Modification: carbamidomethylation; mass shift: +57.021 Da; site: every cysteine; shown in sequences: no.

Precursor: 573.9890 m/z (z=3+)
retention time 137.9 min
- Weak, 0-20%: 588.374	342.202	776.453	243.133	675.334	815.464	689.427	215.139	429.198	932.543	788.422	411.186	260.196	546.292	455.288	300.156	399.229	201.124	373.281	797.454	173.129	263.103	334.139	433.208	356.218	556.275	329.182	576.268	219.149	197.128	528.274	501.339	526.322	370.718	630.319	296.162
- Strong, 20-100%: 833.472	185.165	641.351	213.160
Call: VIELADFVGSTSQILK [99%]
Formula: C78H130N18O25
Calculated monoisotopic mass: 1718.9455 Da
Precursor mass error: -0.2 ppm
Matched intensity: 81%
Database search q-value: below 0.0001
Organism: Aquifex aeolicus
Residues whose order the peaks leave open: V1-I2, L15-K16
Marked peaks: 185.165 [a2+], 213.160 [b2+], 215.139 [internal IE-CO], 243.133 [internal IE], 260.196 [y2+], 263.103 [internal DF], 300.156 [internal LAD], 329.182 [internal SQI], 334.139 [internal ADF], 342.202 [b3+], 356.218 [internal IEL], 373.281 [y3+], 429.198 [internal ELAD], 433.208 [internal ADFV], 455.288 [b4+], 501.339 [y4+], 526.322 [b5+], 588.374 [y5+], 641.351 [b6+], 689.427 [y6+], 776.453 [y7+], 788.422 [b7+], 815.464 [y8-H2O+], 833.472 [y8+], 932.543 [y9+]

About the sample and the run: Species sampled: Aquifex aeolicus. Recorded for this sample: strain: VF5; material: cells; medium: SME mineral medium with thiosulfate under H2/CO2; time: late exponential phase; extract: total protein extract (5% SDS), S-Trap digestion. The sample was digested using trypsin. Acquisition details: instrument Q Exactive, fragmentation HCD.